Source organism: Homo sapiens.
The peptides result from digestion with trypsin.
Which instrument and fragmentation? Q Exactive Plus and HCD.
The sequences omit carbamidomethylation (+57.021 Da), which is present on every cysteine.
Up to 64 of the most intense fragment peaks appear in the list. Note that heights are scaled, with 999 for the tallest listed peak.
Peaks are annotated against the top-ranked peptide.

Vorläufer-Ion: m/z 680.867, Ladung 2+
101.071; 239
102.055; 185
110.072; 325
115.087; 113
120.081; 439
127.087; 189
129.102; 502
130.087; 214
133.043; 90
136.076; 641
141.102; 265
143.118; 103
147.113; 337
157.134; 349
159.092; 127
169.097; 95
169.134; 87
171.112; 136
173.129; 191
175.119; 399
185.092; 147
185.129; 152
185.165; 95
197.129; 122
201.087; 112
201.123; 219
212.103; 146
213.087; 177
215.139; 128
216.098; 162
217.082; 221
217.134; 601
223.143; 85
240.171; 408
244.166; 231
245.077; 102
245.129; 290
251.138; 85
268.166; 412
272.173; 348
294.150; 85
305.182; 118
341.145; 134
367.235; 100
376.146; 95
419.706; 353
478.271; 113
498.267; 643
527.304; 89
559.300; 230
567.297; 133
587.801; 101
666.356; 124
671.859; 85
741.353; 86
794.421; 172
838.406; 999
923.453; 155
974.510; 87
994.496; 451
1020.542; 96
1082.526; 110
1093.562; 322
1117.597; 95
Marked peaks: 175.119 [y1]; 567.297 [y4]; 666.356 [y5]; 794.421 [y6]; 923.453 [y7]; 994.496 [y8]; 1093.562 [y9]; 268.166 [b2]; 367.235 [b3]; 251.138 [b2-NH3]; 127.087 [a1]; 240.171 [a2]; 671.859 [precursor-H2O²⁺]; 101.071 [immonium Q]; 102.055 [immonium E]; 136.076 [immonium Y]
Peptide: (+26.02)-QLVAEQVTYQR
Certainty: 0.80